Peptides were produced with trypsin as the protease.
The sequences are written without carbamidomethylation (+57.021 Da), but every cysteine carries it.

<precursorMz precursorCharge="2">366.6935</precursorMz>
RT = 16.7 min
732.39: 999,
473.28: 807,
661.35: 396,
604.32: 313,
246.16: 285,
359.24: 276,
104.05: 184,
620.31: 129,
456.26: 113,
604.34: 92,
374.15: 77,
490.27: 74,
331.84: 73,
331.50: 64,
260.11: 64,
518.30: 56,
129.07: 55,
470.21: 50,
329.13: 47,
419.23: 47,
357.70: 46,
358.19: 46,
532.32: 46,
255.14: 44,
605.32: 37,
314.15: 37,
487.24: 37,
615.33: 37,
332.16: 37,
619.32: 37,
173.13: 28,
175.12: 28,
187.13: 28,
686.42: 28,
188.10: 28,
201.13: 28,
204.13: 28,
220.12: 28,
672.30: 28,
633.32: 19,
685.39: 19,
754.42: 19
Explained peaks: {"y1 +R": 175.12, "y2 +A": 246.16, "y3 +I": 359.24, "y4 +N": 473.28, "y5 +M": 604.32, "y6 +G": 661.35, "b2 +AG": 129.07, "b3 +M": 260.11, "b4 +N": 374.15, "b5 +I": 487.24, "y4-17": 456.26, "b5-17": 470.21, "precursor-18^2+": 357.70, "precursor-17^2+": 358.19, "precursor": 732.39, "imm(M)": 104.05, "y5 isotope": 605.32}
Interpretation: AGMNIAR
Match confidence: 0.99
Modified residues: none | Chemical formula: C29H53N11O9S | Calculated mass: 731.3748 Da | Precursor mass error: -3.3 ppm | Bond coverage: 6 of 6 | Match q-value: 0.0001 | Observed mass: 731.372 Da